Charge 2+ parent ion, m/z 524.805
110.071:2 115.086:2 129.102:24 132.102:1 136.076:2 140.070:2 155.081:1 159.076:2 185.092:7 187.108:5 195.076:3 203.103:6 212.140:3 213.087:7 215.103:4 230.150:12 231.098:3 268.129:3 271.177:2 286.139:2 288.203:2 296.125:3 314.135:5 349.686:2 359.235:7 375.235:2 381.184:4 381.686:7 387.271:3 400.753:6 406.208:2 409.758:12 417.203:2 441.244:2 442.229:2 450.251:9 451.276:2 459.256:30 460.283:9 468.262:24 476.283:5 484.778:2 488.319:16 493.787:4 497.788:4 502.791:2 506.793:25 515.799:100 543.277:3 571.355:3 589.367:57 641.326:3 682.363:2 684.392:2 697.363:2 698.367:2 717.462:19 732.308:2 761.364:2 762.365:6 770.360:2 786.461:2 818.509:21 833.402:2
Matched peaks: 132.102 -> y1 +I, 288.203 -> y2 +R, 387.271 -> y3 +V, 488.319 -> y4 +T, 589.367 -> y5 +T, 717.462 -> y6 +K, 359.235 -> y6++, 818.509 -> y7 +T, 409.758 -> y7++, 460.283 -> y8++ +T, 231.098 -> b2 +ET, 459.256 -> b8++, 271.177 -> y2-NH3, 571.355 -> y5-H2O, 400.753 -> y7-H2O++, 451.276 -> y8-H2O++, 213.087 -> b2-H2O, 314.135 -> b3-H2O, 442.229 -> b4-H2O, 543.277 -> b5-H2O, 450.251 -> b8-H2O++, 203.103 -> a2, 515.799 -> parent-H2O++, 212.140 -> int(TK-H2O), 230.150 -> int(TK)
Likeliest peptide: ETTKTTVRI
Probability correct: 99%
Modified residues: none | Molecular formula: C44H81N13O16 | Theoretical neutral mass: 1047.5924 Da | Matched intensity: 67% | From protein: Sodium/calcium exchanger 1 (SLC8A1, P32418) | Taxon: Homo sapiens | Measured neutral mass: 1047.595 Da | Order not shown by the fragments: none

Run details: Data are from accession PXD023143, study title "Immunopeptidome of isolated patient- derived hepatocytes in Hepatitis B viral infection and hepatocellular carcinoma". organism=Homo sapiens. HLA-I immunoprecipitation from isolated hepatocytes; peptides eluted with 0.15% TFA, 10 kDa filtered, C18/HLB desalted; nanoLC (50 cm C18, 2 h gradient) on Orbitrap Fusion Lumos, positive mode, DDA with HCD fragmentation. The analysis was done without digesting the sample with a protease. MS instrument: Orbitrap Fusion Lumos | fragmentation: HCD.